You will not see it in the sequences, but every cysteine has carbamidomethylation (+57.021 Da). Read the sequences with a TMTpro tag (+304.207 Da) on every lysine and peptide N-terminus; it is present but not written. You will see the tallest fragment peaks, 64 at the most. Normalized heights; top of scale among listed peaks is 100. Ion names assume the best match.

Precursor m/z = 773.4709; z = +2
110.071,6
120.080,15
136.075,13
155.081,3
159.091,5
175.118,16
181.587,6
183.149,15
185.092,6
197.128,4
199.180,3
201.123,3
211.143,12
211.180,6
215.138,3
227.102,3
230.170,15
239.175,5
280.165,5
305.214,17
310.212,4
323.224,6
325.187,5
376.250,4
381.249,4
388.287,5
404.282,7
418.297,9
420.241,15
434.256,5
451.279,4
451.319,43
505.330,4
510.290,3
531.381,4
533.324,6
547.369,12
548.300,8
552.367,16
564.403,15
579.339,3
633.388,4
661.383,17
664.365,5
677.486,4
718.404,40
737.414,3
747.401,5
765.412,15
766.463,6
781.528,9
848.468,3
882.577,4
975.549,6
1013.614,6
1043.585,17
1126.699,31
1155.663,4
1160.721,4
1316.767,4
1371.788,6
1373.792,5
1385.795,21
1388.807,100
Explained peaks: 175.118: y1 +R, 781.528: y7, 882.577: y8 +T, 1013.614: y9 +M, 1126.699: y10 +I, 420.241: b1 +D, 533.324: b2 +I, 664.365: b3 +M, 765.412: b4 +T, 975.549: b6 +PL, 747.401: b4-H2O, 505.330: a2, 737.414: a4, 305.214: intact tag
Likeliest peptide: DIMTPLVALLR, probability 0.99
Modified residues: only the fixed ones
Calculated mass: 1544.9285 Da
Bonds covered: 6 of 10
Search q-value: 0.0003
Order taken from the database: P5-L6, V7-L10
Probably mixed in: EGGLGPLNIPLLADVTK/3 at m/z 772.47, with 451.319: y1, 548.300: b3, 552.367: y2, 661.383: b4, 718.404: b5, 766.463: y4, 1155.663: b9, 1160.721: y8

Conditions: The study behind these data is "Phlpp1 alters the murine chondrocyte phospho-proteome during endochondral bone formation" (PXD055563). Sampled organism(s): Mus musculus. The sample was digested using trypsin. Tandem mass spectra were obtained on Orbitrap Fusion Lumos.